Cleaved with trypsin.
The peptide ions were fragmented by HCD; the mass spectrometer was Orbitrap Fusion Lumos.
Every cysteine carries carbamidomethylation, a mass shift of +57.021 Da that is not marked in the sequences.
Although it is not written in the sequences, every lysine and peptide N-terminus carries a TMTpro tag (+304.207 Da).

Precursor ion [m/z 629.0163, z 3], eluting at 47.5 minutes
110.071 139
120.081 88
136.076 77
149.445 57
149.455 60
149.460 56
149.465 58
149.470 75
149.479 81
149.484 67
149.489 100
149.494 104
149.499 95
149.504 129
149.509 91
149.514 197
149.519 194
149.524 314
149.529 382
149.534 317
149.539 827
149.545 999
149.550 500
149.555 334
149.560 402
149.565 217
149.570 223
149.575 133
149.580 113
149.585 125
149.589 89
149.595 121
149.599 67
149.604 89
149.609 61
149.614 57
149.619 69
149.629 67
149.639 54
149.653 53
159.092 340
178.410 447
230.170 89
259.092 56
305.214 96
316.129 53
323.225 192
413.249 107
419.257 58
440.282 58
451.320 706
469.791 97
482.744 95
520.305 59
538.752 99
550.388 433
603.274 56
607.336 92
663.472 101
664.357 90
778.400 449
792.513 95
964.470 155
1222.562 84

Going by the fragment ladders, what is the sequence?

The precursor sits at m/z 629.0163 with charge 3+, so the neutral mass is 1884.027 Da.

From the C-terminus, the y series, with water plus one proton (19.018) as its origin:
y1 451.320: +432.302 = K(+304.21)
y2 550.388: +99.068 = V
y3 663.472: +113.084 = L/I
y4 792.513: +129.041 = E
Delta (MH+ - last y): 1092.52 = a gap (residues unknown)

For the b series, read from the N-terminus and start from a proton (1.007):
b1 419.257: +418.250 = N with the terminal +304.21
b2 520.305: +101.048 = T
b3 607.336: +87.031 = S
b4 664.357: +57.021 = G
b5 778.400: +114.043 = N
b 1222.562: +444.162 = a gap (residues unknown)
Remainder from the last b ion to MH+ minus water: 644.46 = a gap (residues unknown)

Given the precursor mass, the b ion at 778.400 and the y ion at 792.513 break bonds that are 315.13 apart: a mass that would fit E + W

That gives NTSGN<gap 315.13>ELVK; these steps do not settle the rest. Leu and Ile weigh the same, so both are written L.

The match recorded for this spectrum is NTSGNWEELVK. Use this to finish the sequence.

315.13 Da is WE, whose residues add up to 315.122.
The peptide's calculated mass is 1884.024 Da.

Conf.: near certain, 99%
Explained peaks:
451.320 y1
550.388 y2
663.472 y3
792.513 y4
419.257 b1
520.305 b2
607.336 b3
664.357 b4
778.400 b5
1222.562 b8
159.092 imm(W)
305.214 intact tag